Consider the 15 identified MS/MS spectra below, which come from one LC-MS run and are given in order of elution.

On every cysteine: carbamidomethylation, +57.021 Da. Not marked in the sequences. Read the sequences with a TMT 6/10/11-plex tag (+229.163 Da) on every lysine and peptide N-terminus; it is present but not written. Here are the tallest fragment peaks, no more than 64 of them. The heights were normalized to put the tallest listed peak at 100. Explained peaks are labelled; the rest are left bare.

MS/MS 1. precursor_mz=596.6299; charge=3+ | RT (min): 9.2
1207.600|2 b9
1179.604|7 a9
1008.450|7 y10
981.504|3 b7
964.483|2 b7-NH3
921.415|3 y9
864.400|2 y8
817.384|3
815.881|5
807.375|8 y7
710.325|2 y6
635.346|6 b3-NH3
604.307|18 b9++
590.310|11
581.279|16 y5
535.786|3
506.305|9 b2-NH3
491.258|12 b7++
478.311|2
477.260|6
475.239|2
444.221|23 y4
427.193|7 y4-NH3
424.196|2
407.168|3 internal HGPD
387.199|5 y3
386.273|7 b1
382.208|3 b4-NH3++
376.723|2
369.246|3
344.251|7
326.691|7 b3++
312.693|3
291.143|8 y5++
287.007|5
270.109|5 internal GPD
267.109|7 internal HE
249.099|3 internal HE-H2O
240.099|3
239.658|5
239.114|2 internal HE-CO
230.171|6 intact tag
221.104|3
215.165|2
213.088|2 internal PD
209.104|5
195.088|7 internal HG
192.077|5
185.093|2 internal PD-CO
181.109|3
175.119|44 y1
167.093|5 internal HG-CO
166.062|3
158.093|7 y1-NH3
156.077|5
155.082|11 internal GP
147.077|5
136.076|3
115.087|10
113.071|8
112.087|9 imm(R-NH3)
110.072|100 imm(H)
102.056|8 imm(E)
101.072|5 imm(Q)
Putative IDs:
1. RHEQSGGPEHGPDR, probability 99%
Precursor mass error: +0.9 ppm | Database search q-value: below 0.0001

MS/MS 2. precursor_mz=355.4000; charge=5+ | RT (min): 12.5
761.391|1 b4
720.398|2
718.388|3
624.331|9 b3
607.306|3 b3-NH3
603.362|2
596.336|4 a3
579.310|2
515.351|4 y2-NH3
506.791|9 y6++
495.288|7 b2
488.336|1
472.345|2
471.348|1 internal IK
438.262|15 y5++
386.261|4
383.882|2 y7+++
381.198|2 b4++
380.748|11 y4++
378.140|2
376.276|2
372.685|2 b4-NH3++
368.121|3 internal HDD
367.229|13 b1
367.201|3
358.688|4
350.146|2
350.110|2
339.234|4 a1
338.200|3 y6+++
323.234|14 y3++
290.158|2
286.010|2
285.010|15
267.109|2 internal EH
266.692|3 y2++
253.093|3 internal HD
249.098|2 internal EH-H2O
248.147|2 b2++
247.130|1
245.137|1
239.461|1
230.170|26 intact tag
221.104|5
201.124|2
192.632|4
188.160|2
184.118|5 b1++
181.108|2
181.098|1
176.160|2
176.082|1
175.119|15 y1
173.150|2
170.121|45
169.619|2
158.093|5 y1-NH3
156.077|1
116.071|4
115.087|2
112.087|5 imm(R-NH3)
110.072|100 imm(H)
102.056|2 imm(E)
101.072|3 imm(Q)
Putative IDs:
1. HQEHHDDIKR, probability 99%
Precursor mass error: +8.6 ppm | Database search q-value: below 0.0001

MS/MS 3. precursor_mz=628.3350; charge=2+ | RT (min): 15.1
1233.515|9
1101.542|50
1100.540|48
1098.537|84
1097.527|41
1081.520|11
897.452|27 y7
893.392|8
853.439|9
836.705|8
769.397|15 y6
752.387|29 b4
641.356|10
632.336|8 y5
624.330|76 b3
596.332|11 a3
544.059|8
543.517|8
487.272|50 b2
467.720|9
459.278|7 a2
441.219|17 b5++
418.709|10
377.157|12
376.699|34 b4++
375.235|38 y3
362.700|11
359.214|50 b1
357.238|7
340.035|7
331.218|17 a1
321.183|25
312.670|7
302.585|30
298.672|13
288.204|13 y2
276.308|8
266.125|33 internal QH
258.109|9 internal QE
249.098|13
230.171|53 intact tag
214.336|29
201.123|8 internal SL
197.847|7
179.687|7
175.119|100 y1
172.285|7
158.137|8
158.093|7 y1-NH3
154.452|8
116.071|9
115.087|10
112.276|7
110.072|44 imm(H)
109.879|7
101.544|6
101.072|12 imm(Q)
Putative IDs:
1. EQHQESLR, probability 99%
Precursor mass error: +2.8 ppm | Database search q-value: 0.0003

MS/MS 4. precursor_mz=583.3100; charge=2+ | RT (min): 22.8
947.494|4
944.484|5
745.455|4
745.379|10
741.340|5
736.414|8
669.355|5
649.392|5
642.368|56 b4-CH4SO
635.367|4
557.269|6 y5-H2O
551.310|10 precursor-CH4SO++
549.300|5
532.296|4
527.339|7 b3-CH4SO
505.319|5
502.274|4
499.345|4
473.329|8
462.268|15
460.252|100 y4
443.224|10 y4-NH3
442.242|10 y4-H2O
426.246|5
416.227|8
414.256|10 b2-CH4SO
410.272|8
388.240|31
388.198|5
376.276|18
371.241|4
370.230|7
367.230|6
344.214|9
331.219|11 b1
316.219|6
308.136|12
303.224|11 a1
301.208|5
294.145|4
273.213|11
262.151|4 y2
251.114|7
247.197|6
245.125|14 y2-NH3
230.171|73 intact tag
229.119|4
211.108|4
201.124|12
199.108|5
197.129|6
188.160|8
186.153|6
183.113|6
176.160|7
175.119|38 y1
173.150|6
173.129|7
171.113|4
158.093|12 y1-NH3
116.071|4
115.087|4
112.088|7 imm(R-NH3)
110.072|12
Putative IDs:
1. TM(ox)IDPTSR, probability 95%
Precursor mass error: +3.7 ppm | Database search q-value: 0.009

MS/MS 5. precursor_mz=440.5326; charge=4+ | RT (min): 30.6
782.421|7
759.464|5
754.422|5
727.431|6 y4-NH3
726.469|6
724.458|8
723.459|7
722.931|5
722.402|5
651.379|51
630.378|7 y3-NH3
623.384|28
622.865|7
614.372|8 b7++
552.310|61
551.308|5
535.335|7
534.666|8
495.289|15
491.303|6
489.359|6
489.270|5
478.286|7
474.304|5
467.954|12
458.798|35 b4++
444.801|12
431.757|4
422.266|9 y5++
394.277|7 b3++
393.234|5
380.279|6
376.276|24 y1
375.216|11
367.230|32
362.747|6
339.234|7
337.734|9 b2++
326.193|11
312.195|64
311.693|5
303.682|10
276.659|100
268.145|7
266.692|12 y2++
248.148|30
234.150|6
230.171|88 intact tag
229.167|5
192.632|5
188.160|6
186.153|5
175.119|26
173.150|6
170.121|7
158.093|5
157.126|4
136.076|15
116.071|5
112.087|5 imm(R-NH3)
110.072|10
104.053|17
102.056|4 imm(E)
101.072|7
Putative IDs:
1. SKLEVPDRK, probability 90%
Precursor mass error: +2.3 ppm | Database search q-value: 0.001

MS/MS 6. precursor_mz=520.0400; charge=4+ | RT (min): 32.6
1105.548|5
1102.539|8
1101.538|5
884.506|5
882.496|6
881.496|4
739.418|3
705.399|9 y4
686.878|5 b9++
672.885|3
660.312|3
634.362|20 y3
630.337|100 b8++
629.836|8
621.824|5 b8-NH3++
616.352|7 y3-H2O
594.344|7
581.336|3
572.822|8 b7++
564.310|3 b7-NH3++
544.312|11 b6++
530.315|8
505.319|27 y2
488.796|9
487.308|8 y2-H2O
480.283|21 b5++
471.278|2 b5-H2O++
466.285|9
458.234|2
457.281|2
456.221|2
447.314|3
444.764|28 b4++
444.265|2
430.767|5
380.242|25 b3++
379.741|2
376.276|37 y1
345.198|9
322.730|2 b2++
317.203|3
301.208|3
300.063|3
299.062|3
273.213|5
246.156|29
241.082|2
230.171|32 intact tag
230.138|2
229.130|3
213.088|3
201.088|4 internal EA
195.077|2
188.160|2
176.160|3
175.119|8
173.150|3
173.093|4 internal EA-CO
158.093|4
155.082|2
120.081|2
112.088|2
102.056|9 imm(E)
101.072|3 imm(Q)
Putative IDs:
1. GKDEAQGDLAEEK, probability 99%
Precursor mass error: +0.1 ppm | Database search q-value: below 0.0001

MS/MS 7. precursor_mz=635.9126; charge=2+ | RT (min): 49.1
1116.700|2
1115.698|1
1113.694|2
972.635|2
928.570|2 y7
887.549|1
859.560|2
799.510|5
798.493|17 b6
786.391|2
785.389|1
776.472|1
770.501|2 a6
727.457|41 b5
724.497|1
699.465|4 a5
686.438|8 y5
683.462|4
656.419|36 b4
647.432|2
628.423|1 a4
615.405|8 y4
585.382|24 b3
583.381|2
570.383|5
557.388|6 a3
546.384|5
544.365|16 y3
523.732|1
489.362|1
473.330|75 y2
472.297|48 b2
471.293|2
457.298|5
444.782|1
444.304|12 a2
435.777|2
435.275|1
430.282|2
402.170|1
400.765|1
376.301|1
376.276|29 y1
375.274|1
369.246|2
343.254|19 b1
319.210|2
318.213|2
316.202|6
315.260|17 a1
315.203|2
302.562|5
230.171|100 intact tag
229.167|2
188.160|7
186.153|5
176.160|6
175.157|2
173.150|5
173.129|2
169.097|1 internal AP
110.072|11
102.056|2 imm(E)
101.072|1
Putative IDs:
1. LELAAAPK, probability 99%
Precursor mass error: +3.5 ppm | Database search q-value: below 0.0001
Looks chimeric with: RLTVTSLQETGLK, 3+, precursor 635.39. Ions: y2 489.362, y3 546.384, y4 647.432, y5 776.472, b6 887.549

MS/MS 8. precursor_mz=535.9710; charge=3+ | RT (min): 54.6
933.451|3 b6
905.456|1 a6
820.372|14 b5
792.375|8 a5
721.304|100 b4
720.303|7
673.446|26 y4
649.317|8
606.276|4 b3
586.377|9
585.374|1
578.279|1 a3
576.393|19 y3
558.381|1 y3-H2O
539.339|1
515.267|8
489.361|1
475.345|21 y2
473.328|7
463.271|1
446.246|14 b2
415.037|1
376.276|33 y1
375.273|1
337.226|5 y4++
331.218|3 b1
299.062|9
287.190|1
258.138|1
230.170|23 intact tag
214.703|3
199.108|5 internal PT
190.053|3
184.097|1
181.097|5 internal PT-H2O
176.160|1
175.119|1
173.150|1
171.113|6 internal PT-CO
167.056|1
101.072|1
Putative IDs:
1. TDCDVLPTVK, probability 99%
Precursor mass error: +3.9 ppm | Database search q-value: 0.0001

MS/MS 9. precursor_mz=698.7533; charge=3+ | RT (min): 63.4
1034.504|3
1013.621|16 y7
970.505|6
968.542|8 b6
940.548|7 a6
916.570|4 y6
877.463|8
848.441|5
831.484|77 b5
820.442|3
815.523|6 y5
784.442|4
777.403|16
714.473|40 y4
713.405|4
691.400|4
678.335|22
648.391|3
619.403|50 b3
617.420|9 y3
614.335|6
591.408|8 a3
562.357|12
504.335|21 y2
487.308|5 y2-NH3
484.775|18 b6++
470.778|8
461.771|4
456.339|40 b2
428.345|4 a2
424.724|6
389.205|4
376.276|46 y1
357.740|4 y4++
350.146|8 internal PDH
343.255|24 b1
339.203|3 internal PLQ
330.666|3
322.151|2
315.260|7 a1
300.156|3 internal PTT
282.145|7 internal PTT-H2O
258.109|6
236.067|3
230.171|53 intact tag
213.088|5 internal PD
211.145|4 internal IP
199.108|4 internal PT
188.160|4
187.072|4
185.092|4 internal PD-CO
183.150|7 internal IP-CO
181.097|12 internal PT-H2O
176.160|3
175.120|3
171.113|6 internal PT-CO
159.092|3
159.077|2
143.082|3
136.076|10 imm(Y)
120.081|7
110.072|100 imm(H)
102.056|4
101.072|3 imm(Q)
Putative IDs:
1. LLYPDHIPTTPLQK, probability 99%
Precursor mass error: +4.3 ppm | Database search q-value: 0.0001

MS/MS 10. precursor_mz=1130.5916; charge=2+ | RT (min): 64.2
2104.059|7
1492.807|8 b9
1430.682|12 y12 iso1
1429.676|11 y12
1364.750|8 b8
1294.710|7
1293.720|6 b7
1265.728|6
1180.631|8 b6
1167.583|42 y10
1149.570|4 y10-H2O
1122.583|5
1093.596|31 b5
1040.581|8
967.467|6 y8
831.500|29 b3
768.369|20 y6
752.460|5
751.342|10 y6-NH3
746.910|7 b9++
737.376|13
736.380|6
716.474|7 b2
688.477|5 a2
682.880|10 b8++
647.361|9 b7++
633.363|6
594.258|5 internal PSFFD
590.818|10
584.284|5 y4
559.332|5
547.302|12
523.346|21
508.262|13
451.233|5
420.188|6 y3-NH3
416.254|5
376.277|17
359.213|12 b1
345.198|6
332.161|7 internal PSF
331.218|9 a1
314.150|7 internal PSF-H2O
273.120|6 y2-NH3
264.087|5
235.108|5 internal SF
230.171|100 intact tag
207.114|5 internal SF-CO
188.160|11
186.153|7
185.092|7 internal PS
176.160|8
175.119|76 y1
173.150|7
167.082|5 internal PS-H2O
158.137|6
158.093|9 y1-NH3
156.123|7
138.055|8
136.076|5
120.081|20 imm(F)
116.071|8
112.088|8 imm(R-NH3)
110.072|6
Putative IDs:
1. EKDFDSLAQPSFFDR, probability 99%
Precursor mass error: +4.8 ppm | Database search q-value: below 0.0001

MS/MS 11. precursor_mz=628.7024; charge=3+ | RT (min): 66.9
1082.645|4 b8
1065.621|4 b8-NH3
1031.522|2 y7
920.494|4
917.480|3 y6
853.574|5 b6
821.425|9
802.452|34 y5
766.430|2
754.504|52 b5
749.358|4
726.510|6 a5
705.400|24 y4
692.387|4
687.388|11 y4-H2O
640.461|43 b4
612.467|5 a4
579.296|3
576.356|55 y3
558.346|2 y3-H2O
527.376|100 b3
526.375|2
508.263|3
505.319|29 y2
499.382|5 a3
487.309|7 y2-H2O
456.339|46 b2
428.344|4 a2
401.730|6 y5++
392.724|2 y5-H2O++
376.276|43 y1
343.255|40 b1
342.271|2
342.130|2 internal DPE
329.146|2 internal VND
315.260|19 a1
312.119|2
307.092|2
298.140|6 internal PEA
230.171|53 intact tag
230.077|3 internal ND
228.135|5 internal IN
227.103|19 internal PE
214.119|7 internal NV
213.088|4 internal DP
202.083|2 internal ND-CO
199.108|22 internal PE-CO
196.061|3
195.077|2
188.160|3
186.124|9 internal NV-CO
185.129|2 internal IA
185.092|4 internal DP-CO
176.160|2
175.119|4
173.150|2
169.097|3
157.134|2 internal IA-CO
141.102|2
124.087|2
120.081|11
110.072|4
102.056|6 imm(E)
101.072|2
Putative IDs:
1. IIAINVNDPEAEK, probability 99%
Precursor mass error: +4.5 ppm | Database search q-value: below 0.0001

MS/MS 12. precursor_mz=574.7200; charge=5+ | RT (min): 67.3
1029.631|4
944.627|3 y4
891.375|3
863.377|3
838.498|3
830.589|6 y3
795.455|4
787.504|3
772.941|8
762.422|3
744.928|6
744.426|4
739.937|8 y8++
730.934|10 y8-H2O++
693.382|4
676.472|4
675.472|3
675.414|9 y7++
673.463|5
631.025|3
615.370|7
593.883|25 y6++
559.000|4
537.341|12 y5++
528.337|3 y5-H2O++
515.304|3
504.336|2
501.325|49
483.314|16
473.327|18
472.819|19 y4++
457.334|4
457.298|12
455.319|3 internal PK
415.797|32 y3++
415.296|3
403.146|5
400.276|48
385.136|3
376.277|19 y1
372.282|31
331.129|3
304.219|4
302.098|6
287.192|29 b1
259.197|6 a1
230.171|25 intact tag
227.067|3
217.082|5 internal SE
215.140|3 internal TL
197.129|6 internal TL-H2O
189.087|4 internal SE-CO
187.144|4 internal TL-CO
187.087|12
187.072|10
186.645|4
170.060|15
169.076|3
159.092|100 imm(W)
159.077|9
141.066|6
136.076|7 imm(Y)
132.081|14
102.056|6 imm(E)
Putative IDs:
1. GVIWSEETLM(ox)EYLENPKK, probability 90%
Precursor mass error: +2.9 ppm | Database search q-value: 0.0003

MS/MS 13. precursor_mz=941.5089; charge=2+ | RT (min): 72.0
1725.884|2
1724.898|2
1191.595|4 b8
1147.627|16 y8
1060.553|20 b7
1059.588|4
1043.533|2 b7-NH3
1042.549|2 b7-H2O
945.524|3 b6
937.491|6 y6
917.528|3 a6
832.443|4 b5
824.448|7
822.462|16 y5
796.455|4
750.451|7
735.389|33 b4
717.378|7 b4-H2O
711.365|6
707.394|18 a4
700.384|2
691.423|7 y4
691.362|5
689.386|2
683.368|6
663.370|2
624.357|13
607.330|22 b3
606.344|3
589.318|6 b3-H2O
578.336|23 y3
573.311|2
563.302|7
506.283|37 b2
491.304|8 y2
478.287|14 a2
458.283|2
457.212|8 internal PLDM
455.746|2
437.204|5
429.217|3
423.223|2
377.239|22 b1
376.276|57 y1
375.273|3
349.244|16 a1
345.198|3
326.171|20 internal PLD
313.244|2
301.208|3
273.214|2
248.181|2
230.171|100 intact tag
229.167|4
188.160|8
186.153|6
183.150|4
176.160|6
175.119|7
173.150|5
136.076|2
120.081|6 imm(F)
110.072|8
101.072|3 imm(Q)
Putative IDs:
1. FETQPLDMISDK, probability 99%
Precursor mass error: +3.9 ppm | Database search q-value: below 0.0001

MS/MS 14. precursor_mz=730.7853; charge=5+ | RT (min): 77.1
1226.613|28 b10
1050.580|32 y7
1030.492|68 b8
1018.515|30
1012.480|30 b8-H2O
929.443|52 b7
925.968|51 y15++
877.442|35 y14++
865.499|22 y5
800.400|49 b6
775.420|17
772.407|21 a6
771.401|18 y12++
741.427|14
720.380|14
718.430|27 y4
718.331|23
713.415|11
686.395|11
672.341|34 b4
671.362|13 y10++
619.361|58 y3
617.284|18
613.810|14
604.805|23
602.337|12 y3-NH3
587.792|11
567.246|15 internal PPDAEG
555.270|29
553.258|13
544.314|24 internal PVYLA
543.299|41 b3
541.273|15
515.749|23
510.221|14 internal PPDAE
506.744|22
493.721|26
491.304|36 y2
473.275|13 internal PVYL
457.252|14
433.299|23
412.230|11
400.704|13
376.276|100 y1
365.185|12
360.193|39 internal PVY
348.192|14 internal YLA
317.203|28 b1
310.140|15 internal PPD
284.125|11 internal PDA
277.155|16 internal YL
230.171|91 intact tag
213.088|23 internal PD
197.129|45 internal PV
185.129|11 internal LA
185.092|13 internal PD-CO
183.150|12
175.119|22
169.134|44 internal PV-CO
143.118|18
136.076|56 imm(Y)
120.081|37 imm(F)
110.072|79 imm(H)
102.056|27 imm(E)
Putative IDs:
1. SPEEGAETPVYLALLPPDAEGPHGQFVQDK, probability 99%
Precursor mass error: +5.0 ppm | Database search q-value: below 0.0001

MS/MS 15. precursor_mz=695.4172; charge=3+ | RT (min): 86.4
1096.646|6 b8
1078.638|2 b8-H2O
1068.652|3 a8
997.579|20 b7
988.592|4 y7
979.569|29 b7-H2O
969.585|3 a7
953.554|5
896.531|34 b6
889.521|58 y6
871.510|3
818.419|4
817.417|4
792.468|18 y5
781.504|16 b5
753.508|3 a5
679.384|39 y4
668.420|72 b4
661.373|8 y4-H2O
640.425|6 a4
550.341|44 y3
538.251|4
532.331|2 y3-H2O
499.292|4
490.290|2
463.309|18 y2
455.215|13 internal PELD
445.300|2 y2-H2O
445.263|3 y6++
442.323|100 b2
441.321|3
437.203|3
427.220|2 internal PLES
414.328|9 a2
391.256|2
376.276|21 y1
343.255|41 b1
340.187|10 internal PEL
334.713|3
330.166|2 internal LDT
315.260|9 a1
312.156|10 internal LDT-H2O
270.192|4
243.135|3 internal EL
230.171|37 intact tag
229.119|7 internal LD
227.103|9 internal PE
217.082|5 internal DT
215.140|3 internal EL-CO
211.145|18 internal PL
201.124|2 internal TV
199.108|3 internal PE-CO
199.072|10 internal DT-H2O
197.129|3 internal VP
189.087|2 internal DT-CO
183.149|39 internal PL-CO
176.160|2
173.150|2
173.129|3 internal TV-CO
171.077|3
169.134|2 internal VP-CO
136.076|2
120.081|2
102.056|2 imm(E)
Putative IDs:
1. LVPELDTVVPLESSK, probability 99%
Precursor mass error: +5.5 ppm | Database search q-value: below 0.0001

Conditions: Source organism: Mus musculus. The sample: material: skeletal muscle. Proteolysis was carried out with trypsin. MS/MS acquired on Q Exactive HF.